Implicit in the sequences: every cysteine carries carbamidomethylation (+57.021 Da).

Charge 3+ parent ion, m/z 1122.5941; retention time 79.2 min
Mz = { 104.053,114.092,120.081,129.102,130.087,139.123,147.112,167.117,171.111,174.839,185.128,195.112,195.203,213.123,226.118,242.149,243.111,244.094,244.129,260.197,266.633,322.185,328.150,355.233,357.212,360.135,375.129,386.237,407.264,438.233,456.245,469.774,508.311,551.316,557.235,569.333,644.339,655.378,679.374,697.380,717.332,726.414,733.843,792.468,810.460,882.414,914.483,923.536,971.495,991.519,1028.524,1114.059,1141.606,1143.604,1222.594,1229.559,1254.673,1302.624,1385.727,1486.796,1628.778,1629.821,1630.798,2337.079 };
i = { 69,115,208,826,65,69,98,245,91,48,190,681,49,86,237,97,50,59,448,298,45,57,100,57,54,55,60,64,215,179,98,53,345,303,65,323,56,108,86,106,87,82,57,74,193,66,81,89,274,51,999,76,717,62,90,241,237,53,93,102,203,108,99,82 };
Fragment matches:
M immonium 104.05
a1 114.09
F immonium 120.08
y1-H2O 129.10
y1-NH3 130.09
y1 147.11
internal IG 171.11
a2 185.13
b2-H2O 195.11
b2 213.12
internal IQ 242.15
internal NE 244.09
internal DK 244.13
y2 260.20
b3 328.15
internal IQL 355.23
internal DKI 357.21
internal NNM 360.14
internal NEM 375.13
y3 407.26
b4-H2O 438.23
b4 456.25
y4 508.31
b5-H2O 551.32
b5 569.33
y5 655.38
b6-H2O 679.37
b6 697.38
y6 726.41
b7-H2O 792.47
b7 810.46
y8 914.48
y9 971.50
y10 1028.52
y11 1141.61
y12 1254.67
y13 1385.73
Proposed sequence: [Acetyl]-VADKIQLINNMLDKVNEMIIGGGMAFTFLK
Probability: 80%
Measured neutral mass: 3364.760 Da

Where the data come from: Source species: Homo sapiens. Sample conditions: run type: fraction series; material: kidney cortex biopsy, pooled; fraction: gel slice 15. The enzyme used for digestion was trypsin. Spectra were acquired on Q Exactive HF.